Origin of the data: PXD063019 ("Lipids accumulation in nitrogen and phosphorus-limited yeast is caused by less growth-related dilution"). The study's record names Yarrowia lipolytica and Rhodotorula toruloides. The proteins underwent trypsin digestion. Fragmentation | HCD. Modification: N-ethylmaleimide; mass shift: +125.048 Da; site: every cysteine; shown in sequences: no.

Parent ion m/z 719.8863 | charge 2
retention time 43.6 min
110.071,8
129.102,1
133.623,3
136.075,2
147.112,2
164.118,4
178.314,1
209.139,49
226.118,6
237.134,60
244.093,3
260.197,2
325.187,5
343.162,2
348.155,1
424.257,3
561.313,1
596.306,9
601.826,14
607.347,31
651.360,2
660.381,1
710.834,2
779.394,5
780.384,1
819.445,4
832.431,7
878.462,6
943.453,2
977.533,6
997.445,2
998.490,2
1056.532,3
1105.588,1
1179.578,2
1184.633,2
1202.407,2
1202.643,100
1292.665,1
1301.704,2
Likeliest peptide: HVPQVVGDPSYIK
Match confidence: 99%
Mods: none; Formula: C66H103N17O19; Calculated monoisotopic mass: 1437.7616 Da; Share of listed intensity explained: 91%; Bond coverage: 9 of 12; Organism: Rhodotorula toruloides; Order not shown by the fragments: G7-D8, P9-Y11
Interpreted peaks:
* 110.07 = imm. H
* 129.10 = y1-H2O
* 136.08 = imm. Y
* 147.11 = y1
* 209.14 = a2
* 226.12 = internal PQ
* 237.13 = b2
* 260.20 = y2
* 325.19 = internal VPQ
* 348.16 = internal PSY
* 424.26 = internal VPQV
* 561.31 = b5
* 596.31 = internal PQVVGD
* 601.83 = y11²⁺
* 607.35 = y5
* 651.36 = y12²⁺
* 660.38 = b6
* 779.39 = y7
* 832.43 = b8
* 878.46 = y8
* 977.53 = y9
* 1105.59 = y10
* 1179.58 = b11
* 1184.63 = y11-H2O
* 1202.64 = y11
* 1292.67 = b12
* 1301.70 = y12